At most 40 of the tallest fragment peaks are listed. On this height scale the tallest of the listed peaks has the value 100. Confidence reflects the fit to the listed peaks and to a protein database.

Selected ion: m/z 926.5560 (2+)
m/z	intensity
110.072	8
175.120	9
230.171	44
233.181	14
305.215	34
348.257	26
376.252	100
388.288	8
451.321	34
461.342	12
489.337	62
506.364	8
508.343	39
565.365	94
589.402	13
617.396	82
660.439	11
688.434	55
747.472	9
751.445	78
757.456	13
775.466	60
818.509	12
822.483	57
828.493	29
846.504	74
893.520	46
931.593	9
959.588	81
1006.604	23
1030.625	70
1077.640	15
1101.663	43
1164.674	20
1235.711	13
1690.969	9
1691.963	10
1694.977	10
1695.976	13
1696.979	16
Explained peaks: y(1) +K(+304.21) = 451.321, y(2) +G = 508.343, y(3) +G = 565.365, y(4) +W = 751.445, y(5) +A = 822.483, y(6) +A = 893.520, y(7) +L = 1006.604, y(8) +A = 1077.640, y(9) +S = 1164.674, y(10) +A = 1235.711, b(1) +(+304.21)-A = 376.252, b(2) +L = 489.337, b(3) +Q = 617.396, b(4) +A = 688.434, b(5) +S = 775.466, b(6) +A = 846.504, b(7) +L = 959.588, b(8) +A = 1030.625, b(9) +A = 1101.663, b(5)-H2O = 757.456, b(6)-H2O = 828.493, a(1) = 348.257, a(2) = 461.342, a(3) = 589.402, a(4) = 660.439, a(5) = 747.472, a(6) = 818.509, a(7) = 931.593, cleaved tag = 305.215
Proposed sequence: (+304.21)-ALQASALAAWGGK(+304.21)
ID confidence: 0.99
Alternative assignments: none
Explained intensity: 89% | Bonds covered: 12 of 12 | Taxon: Mus musculus | Neutral mass: 1851.097 Da | Stretches of unproven order: none

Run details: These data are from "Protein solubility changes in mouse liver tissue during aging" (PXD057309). Taxon: Mus musculus. Sample details: run type: fraction series; material: liver; fraction: 22. The sample was digested using trypsin. Instrument = Orbitrap Exploris 480; fragmentation = HCD.